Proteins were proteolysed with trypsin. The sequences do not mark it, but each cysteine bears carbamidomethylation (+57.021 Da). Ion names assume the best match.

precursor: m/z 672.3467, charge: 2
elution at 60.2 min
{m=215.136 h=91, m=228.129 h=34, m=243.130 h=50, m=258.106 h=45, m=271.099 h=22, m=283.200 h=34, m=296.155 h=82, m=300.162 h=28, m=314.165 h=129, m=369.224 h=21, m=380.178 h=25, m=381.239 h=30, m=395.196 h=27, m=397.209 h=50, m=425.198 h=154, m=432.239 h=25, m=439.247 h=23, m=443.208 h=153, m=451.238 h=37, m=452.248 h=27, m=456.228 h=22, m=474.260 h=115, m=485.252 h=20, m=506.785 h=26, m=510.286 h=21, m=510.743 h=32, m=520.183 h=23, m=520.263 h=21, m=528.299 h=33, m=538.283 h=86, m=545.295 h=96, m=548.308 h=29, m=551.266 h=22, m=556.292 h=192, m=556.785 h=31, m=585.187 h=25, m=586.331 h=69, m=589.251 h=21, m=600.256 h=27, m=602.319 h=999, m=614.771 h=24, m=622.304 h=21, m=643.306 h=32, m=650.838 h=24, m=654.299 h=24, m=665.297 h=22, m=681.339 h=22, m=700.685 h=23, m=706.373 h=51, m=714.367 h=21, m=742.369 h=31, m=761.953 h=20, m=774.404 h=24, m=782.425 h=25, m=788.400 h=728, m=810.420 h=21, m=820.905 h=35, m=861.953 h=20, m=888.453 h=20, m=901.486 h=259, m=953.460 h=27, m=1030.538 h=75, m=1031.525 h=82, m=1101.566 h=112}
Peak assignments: y4 (474.260), y5 (545.295), y6 (602.319), y7 (788.400), y8 (901.486), y8 2+ (451.238), y9 (1030.538), y10 (1101.566), b2 (243.130), b3 (314.165), b4 (443.208), b5 (556.292), b6 (742.369), b3-H2O (296.155), b4-H2O (425.198), b5-H2O (538.283), a2 (215.136), a5 (528.299), internal ADA (258.106)
Candidate sequences:
1. ELAELWGADAIR (99%)
Modifications: none
Molecular formula: C60H94N16O19
Monoisotopic mass: 1342.6881 Da
Precursor mass error: -6.9 ppm
Precursor neutral mass: 1342.679 Da
Residues the ladder does not order: E1-L2, D9-R12